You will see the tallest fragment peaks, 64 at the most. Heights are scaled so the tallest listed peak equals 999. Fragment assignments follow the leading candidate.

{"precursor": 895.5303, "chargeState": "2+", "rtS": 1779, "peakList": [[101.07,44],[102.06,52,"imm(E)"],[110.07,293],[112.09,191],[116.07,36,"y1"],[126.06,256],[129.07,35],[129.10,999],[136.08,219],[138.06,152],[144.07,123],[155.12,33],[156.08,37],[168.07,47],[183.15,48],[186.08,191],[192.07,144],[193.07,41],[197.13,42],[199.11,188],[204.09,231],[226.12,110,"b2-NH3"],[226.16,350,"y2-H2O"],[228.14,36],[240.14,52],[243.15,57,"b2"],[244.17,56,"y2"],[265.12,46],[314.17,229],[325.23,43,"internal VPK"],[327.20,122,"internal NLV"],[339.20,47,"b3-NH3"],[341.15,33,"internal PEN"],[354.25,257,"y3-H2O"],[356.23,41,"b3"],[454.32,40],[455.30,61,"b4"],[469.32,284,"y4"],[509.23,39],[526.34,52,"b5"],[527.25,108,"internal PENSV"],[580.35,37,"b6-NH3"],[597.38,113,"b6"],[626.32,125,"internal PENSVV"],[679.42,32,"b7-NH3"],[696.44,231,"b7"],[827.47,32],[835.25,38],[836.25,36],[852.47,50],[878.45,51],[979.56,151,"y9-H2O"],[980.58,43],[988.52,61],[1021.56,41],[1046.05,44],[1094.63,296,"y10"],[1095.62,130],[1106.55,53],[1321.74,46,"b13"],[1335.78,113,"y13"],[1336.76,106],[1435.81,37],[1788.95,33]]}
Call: KNLVAAVPENSVVPKKP - 99%
PTMs: none | Theoretical neutral mass: 1789.0462 Da | Error: -0.1 ppm | Explained intensity: 39% | From protein: Uncharacterized protein LOC103515738 isoform X1 (LOC103515738, A0A1S3DC18) | Organism: Diaphorina citri | Measured neutral mass: 1789.046 Da | Order not fixed by the main ion series: K1-N2, P8-V13, P14-K15

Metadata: Sample species: Diaphorina citri. These peptides were analyzed without prior protease digestion. Run on Orbitrap Fusion Lumos.